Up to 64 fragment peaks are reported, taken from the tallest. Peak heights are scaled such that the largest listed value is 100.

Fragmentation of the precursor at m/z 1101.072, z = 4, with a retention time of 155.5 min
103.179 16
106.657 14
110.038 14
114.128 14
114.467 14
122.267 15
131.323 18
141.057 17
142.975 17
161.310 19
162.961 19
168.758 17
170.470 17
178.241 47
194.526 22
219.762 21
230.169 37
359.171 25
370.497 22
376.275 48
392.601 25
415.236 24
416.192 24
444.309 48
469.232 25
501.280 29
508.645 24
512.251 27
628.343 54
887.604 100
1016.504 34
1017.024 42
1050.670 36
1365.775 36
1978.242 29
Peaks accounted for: y1 +K[+229.1629] = 376.275, y4 +PGK[+229.1629] = 887.604, y4 2+ = 444.309, y5 +Y = 1050.670, y8 +DEA = 1365.775, b3 +NPF = 359.171, b4 +G = 416.192, b6 +LV = 628.343, b5-NH3 = 512.251, internal PFGL = 415.236, whole tag = 230.169
Assignment: NPFGLVPVLENSQGQLIYESAITC[+57.0215]EYLDEAYPGK[+229.1629]K[+229.1629]
Conf.: possible, 60%
Could also be: other (possible, 40%)

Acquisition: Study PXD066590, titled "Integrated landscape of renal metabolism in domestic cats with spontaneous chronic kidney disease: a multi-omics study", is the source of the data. The sample material stems from Felis catus. The study profiles metabolic reprogramming in the kidneys of domestic cats with spontaneous chronic kidney disease, comparing healthy controls, early-stage (IRIS 1/2) and late-stage (IRIS 3/4) CKD. Renal cortex and medulla proteomes were measured with TMT 6-plex multiplexing, with pooled reference channels in every set, alongside serum metabolomics and tissue RNA-seq. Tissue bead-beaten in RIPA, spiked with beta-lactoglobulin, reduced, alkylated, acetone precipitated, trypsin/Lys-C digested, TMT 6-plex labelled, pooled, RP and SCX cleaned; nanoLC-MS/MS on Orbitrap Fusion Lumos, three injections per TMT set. Recorded for this sample: material: kidney cortex. Cleaved with trypsin. The measurements were made on Orbitrap Fusion Lumos.